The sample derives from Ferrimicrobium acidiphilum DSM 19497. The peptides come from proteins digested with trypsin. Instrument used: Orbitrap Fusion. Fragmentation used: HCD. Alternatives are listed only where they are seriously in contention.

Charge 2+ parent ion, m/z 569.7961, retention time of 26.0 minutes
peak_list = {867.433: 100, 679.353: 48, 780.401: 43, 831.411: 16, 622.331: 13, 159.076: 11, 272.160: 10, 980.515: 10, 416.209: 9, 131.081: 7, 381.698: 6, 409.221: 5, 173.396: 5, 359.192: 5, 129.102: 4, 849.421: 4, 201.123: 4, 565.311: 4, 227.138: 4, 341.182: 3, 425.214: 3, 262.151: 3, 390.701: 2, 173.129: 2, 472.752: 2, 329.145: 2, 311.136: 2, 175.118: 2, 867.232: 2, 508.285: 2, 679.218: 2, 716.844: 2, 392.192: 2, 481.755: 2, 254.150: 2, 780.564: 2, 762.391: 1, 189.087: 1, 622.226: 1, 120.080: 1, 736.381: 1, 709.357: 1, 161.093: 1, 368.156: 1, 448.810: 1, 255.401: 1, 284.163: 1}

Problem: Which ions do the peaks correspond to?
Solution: {"867.433": "y9", "679.353": "y7", "780.401": "y8", "622.331": "y6", "159.076": "b2", "272.160": "b3", "980.515": "y10", "131.081": "a2", "381.698": "y8-H2O^2", "409.221": "y3", "359.192": "b4", "849.421": "y9-H2O", "201.123": "int(IS)", "565.311": "y5", "341.182": "b4-H2O", "425.214": "y9-H2O^2", "262.151": "y2", "390.701": "y8^2", "173.129": "int(IS-CO)", "175.118": "y1", "508.285": "y4", "392.192": "y3-NH3", "481.755": "y10-H2O^2", "254.150": "b3-H2O", "762.391": "y8-H2O", "189.087": "int(ST)", "120.080": "immonium F", "161.093": "int(ST-CO)"}

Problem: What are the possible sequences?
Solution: SAISTGGGVFSR
How sure: confident